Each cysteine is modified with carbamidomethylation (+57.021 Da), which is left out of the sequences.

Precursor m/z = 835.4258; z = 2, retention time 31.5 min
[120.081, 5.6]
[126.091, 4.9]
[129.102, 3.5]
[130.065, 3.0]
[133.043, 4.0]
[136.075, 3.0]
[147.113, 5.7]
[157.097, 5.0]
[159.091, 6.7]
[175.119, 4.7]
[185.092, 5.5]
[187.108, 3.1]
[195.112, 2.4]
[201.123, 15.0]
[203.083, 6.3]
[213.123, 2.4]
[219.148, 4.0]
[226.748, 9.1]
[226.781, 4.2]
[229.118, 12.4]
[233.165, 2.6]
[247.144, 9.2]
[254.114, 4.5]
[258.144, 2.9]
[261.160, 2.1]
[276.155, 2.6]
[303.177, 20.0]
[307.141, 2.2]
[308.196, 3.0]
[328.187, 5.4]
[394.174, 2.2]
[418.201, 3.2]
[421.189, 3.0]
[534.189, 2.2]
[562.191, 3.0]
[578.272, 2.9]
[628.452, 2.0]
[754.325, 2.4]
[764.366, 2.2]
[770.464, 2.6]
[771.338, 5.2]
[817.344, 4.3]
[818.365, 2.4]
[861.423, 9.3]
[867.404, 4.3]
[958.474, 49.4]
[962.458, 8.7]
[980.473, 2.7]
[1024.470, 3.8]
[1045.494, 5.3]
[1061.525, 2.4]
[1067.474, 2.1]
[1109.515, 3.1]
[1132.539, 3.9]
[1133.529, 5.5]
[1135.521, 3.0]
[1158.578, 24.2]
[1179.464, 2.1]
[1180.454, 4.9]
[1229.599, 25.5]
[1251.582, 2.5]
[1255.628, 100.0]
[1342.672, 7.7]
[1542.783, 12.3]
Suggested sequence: DIVSPPVCGNELLEK
Assignment confidence: near certain
Close rivals: none found
Mods: only the fixed ones
Molecular formula: C72H120N18O25S
Error: -1.3 ppm
Explained intensity: 40%
Precursor neutral mass: 1668.837 Da
Stretches of unproven order: D1-I2, C8-L13
Fragment assignments: 129.102 (y_1-18) | 133.043 (imm. C(cam)) | 147.113 (y_1) | 201.123 (a_2) | 229.118 (b_2) | 258.144 (y_2-18) | 276.155 (y_2) | 328.187 (b_3) | 962.458 (y_8) | 1061.525 (y_9) | 1158.578 (y_10) | 1255.628 (y_11) | 1342.672 (y_12)

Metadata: The peptides result from digestion with trypsin. For these measurements the instrument was Orbitrap Exploris 480.